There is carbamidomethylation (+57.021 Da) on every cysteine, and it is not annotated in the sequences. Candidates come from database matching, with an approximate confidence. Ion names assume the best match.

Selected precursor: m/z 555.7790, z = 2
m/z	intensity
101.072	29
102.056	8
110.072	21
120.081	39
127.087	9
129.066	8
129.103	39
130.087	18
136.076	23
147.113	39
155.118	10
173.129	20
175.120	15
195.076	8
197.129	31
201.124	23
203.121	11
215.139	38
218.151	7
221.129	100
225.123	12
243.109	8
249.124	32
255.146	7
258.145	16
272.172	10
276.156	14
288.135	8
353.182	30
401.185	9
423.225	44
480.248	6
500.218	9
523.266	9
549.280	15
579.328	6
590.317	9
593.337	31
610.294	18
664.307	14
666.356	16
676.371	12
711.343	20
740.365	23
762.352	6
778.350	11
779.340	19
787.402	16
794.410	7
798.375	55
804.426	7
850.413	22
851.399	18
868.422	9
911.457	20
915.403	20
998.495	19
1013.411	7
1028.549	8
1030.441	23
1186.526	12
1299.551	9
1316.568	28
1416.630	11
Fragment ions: y(3) = 423.225, imm. F = 120.081, y(1) = 147.113, y(1)-18 = 129.103, a(2) = 215.139, b(3)-18 = 353.182, imm. Q = 101.072, y(6) = 740.365, y(7)-18 = 850.413, y(1)-17 = 130.087, y(7)-17 = 851.399, y(2)-18 = 258.145, y(2) = 276.156, b(2)-18 = 225.123, y(6)-64 = 676.371, y(7) = 868.422, b(4)-18 = 500.218, a(1) = 102.056, y(7)-64 = 804.426
Best candidate: ELQM(+15.99)GIFEK (firm, 99%)
Modifications: oxidation on M4
Monoisotopic mass: 1109.5427 Da
Mass error: +0.7 ppm
Bond coverage: 5 of 8
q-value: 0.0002
Protein: Probable eukaryotic initiation factor 4A (Tb10.70.3290, Q38BK1)
Taxon: Trypanosoma brucei

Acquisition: The sample is from Trypanosoma brucei. Cleaved with trypsin. Analysis was carried out on Q Exactive. Fragment peaks have been charge-reduced to 1+ wherever their charge could be determined.